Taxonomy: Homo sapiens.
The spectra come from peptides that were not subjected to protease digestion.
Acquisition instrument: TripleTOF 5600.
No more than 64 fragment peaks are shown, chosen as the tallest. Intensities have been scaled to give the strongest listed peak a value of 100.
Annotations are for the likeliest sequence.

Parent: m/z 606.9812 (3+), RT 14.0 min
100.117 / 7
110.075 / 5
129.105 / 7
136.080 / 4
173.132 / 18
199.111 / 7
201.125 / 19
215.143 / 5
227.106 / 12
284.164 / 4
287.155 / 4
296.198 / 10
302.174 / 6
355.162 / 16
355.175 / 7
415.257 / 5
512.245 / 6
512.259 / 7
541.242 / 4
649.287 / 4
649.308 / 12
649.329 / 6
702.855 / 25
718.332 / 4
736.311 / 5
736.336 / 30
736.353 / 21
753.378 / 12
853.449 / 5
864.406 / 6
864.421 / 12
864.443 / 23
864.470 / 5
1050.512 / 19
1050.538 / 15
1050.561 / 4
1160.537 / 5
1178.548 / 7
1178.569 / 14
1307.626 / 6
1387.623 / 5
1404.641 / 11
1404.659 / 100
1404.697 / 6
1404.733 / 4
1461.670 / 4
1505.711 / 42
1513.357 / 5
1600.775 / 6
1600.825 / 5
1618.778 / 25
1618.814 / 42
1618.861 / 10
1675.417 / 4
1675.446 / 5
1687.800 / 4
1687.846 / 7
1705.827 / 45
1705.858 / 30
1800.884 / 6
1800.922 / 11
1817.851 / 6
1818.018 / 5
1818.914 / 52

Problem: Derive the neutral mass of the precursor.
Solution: 1817.922 Da, which is the difference m/z − 1.00728 multiplied by 3.

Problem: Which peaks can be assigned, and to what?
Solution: {"y4": 512.245, "y5 +H": 649.308, "y6 +S": 736.336, "y7 +K": 864.443, "y8 +W": 1050.512, "y9 +Q": 1178.569, "y11 +PE": 1404.659, "y11++": 702.855, "y12 +T": 1505.711, "y12++": 753.378, "y13 +L": 1618.814, "y14 +S": 1705.827, "y14++": 853.449, "b2 +LS": 201.125, "b4 +LT": 415.257, "y6-H2O": 718.332, "y9-H2O": 1160.537, "y11-NH3": 1387.623, "y13-H2O": 1600.775, "y14-H2O": 1687.800, "b3-H2O": 296.198, "a2": 173.132, "precursor": 1818.914, "int TP": 199.111, "int LT": 215.143, "int PE": 227.106, "int SLT-H2O": 284.164, "int SLT": 302.174, "int PEQ": 355.162, "int PEQW": 541.242}

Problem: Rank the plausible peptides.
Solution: LSLTPEQWKSHRSYS (99%)

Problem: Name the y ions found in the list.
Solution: y4, y5, y6, y7, y8, y9, y11, y12, y13 and y14.